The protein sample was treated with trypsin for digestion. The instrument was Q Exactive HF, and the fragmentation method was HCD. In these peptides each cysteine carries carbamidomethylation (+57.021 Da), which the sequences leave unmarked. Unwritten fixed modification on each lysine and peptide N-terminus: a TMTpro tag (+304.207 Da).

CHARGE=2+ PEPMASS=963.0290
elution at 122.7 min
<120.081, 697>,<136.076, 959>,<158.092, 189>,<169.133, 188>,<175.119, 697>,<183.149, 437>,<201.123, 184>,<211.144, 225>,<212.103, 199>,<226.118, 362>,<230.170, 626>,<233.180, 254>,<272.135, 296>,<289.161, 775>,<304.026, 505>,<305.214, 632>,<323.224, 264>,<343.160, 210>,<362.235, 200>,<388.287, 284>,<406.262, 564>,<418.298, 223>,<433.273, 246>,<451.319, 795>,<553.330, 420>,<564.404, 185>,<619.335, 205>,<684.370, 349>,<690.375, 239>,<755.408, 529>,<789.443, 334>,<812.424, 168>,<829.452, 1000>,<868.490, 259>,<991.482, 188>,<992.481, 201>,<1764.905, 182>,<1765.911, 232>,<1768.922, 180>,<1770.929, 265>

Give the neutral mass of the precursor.
It comes to 1924.043 Da, via (m/z − 1.00728) × 2.

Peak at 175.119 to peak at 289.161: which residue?
The two peaks differ by 114.042; this matches asparagine (N), residue mass 114.043.

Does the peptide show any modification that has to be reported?
Modifications to report: none.

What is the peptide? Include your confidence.
TFMALLDNLLAENR 99%

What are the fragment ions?
* 829.452 = y7+
* 289.161 = y2+
* 120.081 = immonium F
* 175.119 = y1+
* 305.214 = cleaved tag
* 406.262 = b1+
* 755.408 = b4+
* 553.330 = b2+
* 684.370 = b3+
* 272.135 = y2-NH3+
* 868.490 = b5+
* 343.160 = internal LDN
* 158.092 = y1-NH3+
* 812.424 = y7-NH3+

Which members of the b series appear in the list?
b1, b2, b3, b4 and b5.

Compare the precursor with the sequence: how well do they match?
Error in ppm: +1.1 (calculated m/z 963.0279).

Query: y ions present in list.
y1, y2 and y7.